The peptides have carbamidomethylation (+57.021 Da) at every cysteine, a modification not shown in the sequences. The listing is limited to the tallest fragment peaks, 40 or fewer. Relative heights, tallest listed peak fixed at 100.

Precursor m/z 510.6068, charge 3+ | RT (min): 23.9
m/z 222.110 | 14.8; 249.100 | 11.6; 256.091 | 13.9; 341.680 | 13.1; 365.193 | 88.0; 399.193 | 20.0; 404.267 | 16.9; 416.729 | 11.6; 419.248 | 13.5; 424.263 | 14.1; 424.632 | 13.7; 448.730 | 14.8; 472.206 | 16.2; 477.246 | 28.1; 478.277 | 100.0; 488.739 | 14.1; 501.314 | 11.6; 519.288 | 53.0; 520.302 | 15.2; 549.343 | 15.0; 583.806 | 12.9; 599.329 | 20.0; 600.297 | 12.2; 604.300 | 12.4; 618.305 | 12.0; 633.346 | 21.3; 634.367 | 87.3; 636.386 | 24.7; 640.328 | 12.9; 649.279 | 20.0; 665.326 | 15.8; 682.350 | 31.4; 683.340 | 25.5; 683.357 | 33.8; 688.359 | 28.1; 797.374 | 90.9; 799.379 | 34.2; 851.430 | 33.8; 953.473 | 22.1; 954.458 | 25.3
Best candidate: HQVLVGVDYDKTR
Certainty: high
PTMs: none; Calculated monoisotopic mass: 1528.7998 Da; Precursor error: -0.8 ppm; Explained intensity: 54%; Bond coverage: 7 of 12; Source protein: Ferrichrome-iron receptor (CCNA_01856, A0A0H3C999); Protein positions: 400-412; Species: Caulobacter vibrioides; Neutral mass: 1528.799 Da; Residues whose order the peaks leave open: H1-V3, D10-R13
What each peak is: b2-NH3 249.100 | y5++ 341.680 | b3 365.193 | y6++ 399.193 | y7++ 448.730 | b4 478.277 | y4 519.288 | b6 634.367 | y5-NH3 665.326 | y5 682.350 | y12-NH3++ 688.359 | y6 797.374 | y8 953.473

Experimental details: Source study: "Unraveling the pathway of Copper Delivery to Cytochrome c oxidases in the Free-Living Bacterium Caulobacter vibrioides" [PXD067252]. The biological material was derived from Caulobacter vibrioides NA1000. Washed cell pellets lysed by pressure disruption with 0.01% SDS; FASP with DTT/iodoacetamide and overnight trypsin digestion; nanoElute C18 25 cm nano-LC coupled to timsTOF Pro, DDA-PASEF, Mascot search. The sample: strain: NA1000; material: whole cells. Peptides were produced with trypsin as the protease. Instrument: timsTOF Pro.